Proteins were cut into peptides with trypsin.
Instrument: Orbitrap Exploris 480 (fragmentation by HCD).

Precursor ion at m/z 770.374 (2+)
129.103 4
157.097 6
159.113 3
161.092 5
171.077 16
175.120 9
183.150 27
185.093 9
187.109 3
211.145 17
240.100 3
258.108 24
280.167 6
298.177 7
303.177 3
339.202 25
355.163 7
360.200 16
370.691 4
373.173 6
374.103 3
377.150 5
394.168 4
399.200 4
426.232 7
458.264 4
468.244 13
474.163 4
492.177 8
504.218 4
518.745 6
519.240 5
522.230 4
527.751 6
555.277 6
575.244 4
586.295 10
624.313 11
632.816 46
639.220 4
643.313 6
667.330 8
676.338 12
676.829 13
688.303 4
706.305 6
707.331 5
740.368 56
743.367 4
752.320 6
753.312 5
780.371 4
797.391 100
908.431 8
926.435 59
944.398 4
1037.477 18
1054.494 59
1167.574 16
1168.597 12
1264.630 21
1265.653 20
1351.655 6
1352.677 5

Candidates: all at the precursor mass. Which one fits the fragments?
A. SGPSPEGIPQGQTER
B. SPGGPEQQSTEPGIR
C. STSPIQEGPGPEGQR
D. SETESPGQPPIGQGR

Candidate C. In terms of matched b and y ions, the counts are 1 for A, 2 for B, 19 for C and 2 for D.

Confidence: 99%
Peak annotations: {"int. SP-CO": 157.10, "a2": 161.09, "b2-H2O": 171.08, "y1": 175.12, "int. PI-CO": 183.15, "int. SP": 185.09, "int. PI": 211.15, "b3-H2O": 258.11, "int. SPI-H2O": 280.17, "int. SPI": 298.18, "y2": 303.18, "int. PIQ": 339.20, "b4-H2O": 355.16, "y3": 360.20, "y7++": 370.69, "b4": 373.17, "y8++": 399.20, "int. SPIQ": 426.23, "b5-H2O": 468.24, "y10-H2O++": 518.75, "y10-NH3++": 519.24, "y10++": 527.75, "y5": 586.30, "y12-NH3++": 624.31, "y12++": 632.82, "y6": 643.31, "y13-H2O++": 667.33, "y13++": 676.34, "y7": 740.37, "b7": 743.37, "y8-NH3": 780.37, "y8": 797.39, "y9-H2O": 908.43, "y9": 926.44, "y10-NH3": 1037.48, "y10": 1054.49, "y11": 1167.57, "y12": 1264.63, "y13": 1351.66}